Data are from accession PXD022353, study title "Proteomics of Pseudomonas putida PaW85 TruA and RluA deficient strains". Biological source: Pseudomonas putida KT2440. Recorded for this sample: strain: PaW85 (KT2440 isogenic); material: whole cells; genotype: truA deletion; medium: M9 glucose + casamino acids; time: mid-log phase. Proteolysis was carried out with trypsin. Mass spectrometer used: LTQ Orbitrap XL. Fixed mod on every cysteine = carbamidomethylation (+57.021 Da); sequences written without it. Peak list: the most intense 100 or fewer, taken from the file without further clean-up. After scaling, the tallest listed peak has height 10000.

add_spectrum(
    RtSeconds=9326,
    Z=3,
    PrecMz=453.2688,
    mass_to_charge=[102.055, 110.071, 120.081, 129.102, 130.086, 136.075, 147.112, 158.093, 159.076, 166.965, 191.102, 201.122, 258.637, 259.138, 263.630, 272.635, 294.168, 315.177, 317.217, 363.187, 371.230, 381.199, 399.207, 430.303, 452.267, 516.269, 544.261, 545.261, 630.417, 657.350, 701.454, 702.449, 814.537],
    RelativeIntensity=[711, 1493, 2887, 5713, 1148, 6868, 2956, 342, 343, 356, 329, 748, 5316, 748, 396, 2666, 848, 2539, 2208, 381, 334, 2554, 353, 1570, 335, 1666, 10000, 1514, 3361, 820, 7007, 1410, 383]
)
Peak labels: imm(H) at 110.071; y1-H2O at 129.102; y1-NH3 at 130.086; imm(Y) at 136.075; y1 at 147.112; internal-AS at 159.076; b3²⁺ at 191.102; internal-SL at 201.122; b4-H2O²⁺ at 263.630; b4²⁺ at 272.635; b2 at 294.168; y3 at 317.217; b3-H2O at 363.187; internal-SLLG at 371.230; b3 at 381.199; b7-H2O²⁺ at 399.207; y4 at 430.303; a4 at 516.269; b4 at 544.261; b4+i at 545.261; y6 at 630.417; b5 at 657.350; y7 at 701.454; y8 at 814.537
Proposed peptide: RHSYIASLLGIK [0.99]
Chemical formula: C62H104N18O16 | Share of listed intensity explained: 79% | Cleavages seen: 8 of 11 | From protein: Sulfate adenylyltransferase subunit 1 (cysNC, Q88NA8) | Residues: 147-158 | Protein's organism: Pseudomonas putida